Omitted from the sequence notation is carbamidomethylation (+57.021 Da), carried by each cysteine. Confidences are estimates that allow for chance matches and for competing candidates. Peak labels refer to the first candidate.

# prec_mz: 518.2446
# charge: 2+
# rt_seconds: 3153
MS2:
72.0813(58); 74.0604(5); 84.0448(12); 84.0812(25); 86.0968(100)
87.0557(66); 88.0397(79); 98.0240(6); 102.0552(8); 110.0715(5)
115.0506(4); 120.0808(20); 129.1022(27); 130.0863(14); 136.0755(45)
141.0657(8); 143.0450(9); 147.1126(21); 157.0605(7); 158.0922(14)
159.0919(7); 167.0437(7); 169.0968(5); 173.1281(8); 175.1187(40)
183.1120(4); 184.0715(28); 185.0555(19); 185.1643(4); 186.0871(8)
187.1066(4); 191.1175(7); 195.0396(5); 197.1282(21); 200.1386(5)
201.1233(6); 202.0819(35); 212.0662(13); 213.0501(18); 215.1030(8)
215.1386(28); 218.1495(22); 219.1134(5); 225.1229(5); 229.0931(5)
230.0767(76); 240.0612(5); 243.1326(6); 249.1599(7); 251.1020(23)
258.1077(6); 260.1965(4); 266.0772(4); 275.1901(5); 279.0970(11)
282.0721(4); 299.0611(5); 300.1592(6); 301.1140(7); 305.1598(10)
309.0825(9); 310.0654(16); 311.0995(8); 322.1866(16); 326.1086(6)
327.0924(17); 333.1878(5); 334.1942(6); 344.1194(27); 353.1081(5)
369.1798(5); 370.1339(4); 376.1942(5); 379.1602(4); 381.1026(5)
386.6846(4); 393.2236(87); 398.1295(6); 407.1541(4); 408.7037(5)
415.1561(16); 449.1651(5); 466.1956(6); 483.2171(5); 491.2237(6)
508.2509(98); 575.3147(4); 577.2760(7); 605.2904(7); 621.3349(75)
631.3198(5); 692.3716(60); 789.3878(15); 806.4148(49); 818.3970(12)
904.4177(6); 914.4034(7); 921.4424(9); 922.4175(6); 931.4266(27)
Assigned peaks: 175.1187 [y1 +R], 322.1866 [y2 +F], 393.2236 [y3 +A], 508.2509 [y4 +D], 621.3349 [y5 +L], 692.3716 [y6 +A], 806.4148 [y7 +N], 921.4424 [y8 +D], 230.0767 [b2 +ND], 344.1194 [b3 +N], 415.1561 [b4 +A], 158.0922 [y1-NH3], 305.1598 [y2-NH3], 376.1942 [y3-NH3], 491.2237 [y4-NH3], 789.3878 [y7-NH3], 904.4177 [y8-NH3], 212.0662 [b2-H2O], 213.0501 [b2-NH3], 326.1086 [b3-H2O], 327.0924 [b3-NH3], 398.1295 [b4-NH3], 87.0557 [a1], 202.0819 [a2], 186.0871 [int NA], 191.1175 [int AF-CO], 219.1134 [int AF], 301.1140 [int DNA], 86.0968 [L/I immonium], 88.0397 [D immonium], 120.0808 [F immonium]
Proposed peptides:
#1 NDNALDAFR: 99%
PTMs: none
Theoretical neutral mass: 1034.4781 Da
Share of listed intensity explained: 59%
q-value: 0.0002
Precursor neutral mass: 1034.475 Da

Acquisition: The sample analysed here came from Segatella baroniae B14. The protease here was trypsin. Instrument: Q Exactive HF (fragmentation by HCD).